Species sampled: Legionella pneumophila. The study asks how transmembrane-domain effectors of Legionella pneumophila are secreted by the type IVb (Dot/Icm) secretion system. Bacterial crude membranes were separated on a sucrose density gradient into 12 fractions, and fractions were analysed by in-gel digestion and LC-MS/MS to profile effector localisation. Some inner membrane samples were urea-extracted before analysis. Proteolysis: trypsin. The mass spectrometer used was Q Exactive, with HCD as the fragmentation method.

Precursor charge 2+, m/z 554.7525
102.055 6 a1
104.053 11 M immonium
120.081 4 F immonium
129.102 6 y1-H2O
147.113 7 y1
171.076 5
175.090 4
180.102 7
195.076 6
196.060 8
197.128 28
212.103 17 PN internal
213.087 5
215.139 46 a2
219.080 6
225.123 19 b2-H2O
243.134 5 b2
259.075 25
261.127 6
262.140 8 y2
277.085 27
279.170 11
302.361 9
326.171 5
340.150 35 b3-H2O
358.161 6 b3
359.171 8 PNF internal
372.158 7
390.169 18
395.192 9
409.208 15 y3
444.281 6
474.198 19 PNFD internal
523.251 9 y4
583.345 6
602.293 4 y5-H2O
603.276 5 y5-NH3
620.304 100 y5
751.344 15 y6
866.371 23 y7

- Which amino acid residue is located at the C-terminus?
  The residue is lysine (K).

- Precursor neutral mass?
  With 1.00728 as the proton mass, (m/z − 1.00728) × 2 = 1107.490 Da.

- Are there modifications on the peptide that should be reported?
  Nope.

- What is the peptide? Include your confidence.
  ELDMPNFDK
Match probability: 0.99

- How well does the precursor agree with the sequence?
  Computed m/z 554.7526, giving -0.2 ppm error.

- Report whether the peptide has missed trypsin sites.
  No.

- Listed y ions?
  y1, y2, y3, y4, y5, y6 and y7.